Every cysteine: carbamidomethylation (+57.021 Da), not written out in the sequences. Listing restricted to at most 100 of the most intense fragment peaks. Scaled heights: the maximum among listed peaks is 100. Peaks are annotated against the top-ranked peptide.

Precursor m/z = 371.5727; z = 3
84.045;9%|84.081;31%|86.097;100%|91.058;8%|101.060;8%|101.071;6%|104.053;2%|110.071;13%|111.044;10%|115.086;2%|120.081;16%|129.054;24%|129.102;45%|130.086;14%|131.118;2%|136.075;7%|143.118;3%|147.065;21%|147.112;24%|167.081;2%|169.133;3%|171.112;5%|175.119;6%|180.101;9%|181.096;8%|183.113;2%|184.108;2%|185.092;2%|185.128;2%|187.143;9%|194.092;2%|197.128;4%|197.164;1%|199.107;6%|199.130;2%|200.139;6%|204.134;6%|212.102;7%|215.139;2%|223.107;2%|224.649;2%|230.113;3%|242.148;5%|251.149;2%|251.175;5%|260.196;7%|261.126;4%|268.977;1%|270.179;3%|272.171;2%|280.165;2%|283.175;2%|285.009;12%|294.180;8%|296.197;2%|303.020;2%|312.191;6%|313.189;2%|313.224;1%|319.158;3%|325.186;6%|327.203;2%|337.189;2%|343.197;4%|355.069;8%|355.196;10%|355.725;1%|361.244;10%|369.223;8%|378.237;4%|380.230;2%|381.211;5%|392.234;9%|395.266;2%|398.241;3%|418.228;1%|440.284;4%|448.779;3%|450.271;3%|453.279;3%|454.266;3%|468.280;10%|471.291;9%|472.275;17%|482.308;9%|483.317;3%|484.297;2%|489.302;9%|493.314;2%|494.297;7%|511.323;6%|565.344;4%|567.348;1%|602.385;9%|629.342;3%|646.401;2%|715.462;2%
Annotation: 147.112 -> y1 +K, 260.196 -> y2 +I, 361.244 -> y3 +T, 489.302 -> y4 +Q, 602.385 -> y5 +L, 200.139 -> b2 +AK, 398.241 -> b4 +PT, 511.323 -> b5 +L, 129.102 -> y1-H2O, 130.086 -> y1-NH3, 471.291 -> y4-H2O, 472.275 -> y4-NH3, 448.779 -> y8-NH3 2+, 183.113 -> b2-NH3, 280.165 -> b3-NH3, 380.230 -> b4-H2O, 381.211 -> b4-NH3, 493.314 -> b5-H2O, 494.297 -> b5-NH3, 294.180 -> internal PTL-H2O, 312.191 -> internal PTL, 325.186 -> internal LQT-H2O, 327.203 -> internal KPT, 343.197 -> internal LQT, 440.284 -> internal KPTL, 84.045 -> imm Q-NH3, 84.081 -> imm K-NH3, 86.097 -> imm L/I, 101.071 -> imm Q
Assignment: AKPTLLQTIK
Assignment confidence: 99%
Modifications: none
Formula: C51H93N13O14
Calculated monoisotopic mass: 1111.6965 Da
Mass error: -0.2 ppm
Explained intensity: 52%
Cleavages seen: 7 of 9
Source protein: Mitochondrial proton/calcium exchanger protein (MEDL_37658, A0A8S3T1Q3)
Location: 158-167
Taxon: Mytilus edulis
Residues whose order the peaks leave open: A1-K2, P3-T4

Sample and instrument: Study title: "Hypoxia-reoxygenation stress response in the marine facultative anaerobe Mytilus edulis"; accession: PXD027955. Source species: Mytilus edulis. Recorded for this sample: material: digestive gland mitochondria; extract: phosphoprotein enrichment; treatment: normoxic control. The peptides result from digestion with trypsin. MS used: Q Exactive.